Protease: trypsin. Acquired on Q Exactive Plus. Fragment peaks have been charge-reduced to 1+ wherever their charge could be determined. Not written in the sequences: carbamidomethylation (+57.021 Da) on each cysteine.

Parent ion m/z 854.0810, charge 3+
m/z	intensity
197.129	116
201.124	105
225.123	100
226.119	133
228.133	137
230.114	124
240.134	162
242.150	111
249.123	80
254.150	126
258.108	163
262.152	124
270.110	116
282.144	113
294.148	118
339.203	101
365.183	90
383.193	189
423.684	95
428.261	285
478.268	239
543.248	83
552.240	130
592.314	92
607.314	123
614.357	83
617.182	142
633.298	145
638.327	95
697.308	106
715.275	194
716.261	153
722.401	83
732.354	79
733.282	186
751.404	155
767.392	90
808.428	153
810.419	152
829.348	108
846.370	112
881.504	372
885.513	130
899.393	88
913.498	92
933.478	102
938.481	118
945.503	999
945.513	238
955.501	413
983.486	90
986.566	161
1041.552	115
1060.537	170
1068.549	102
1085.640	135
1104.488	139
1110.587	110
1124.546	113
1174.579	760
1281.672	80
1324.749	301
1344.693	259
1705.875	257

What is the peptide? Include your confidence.
- QTCDEVLQELGINDPQLELAM(ox)K [0.99]

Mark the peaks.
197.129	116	n/a
201.124	105	n/a
225.123	100	n/a
226.119	133	n/a
228.133	137	n/a
230.114	124	b2
240.134	162	n/a
242.150	111	n/a
249.123	80	n/a
254.150	126	n/a
258.108	163	n/a
262.152	124	n/a
270.110	116	n/a
282.144	113	n/a
294.148	118	y2
339.203	101	internal-PQL
365.183	90	y3
383.193	189	n/a
423.684	95	n/a
428.261	285	n/a
478.268	239	y4
543.248	83	n/a
552.240	130	n/a
592.314	92	n/a
607.314	123	y5
614.357	83	n/a
617.182	142	b5-NH3
633.298	145	n/a
638.327	95	n/a
697.308	106	n/a
715.275	194	b6-H2O
716.261	153	b6-NH3
722.401	83	n/a
732.354	79	n/a
733.282	186	b6
751.404	155	n/a
767.392	90	n/a
808.428	153	n/a
810.419	152	n/a
829.348	108	b7-NH3
846.370	112	b7
881.504	372	y8-CH4SO
885.513	130	n/a
899.393	88	n/a
913.498	92	n/a
933.478	102	n/a
938.481	118	n/a
945.503	999	y8
945.513	238	n/a
955.501	413	y17-NH3²⁺
983.486	90	n/a
986.566	161	n/a
1041.552	115	n/a
1060.537	170	y9
1068.549	102	n/a
1085.640	135	n/a
1104.488	139	n/a
1110.587	110	y10-CH4SO
1124.546	113	n/a
1174.579	760	y10
1281.672	80	n/a
1324.749	301	n/a
1344.693	259	y12
1705.875	257	n/a

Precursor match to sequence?
Calc. m/z 854.0805, error +0.6 ppm.

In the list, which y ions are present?
y2, y3, y4, y5, y8, y9, y10 and y12.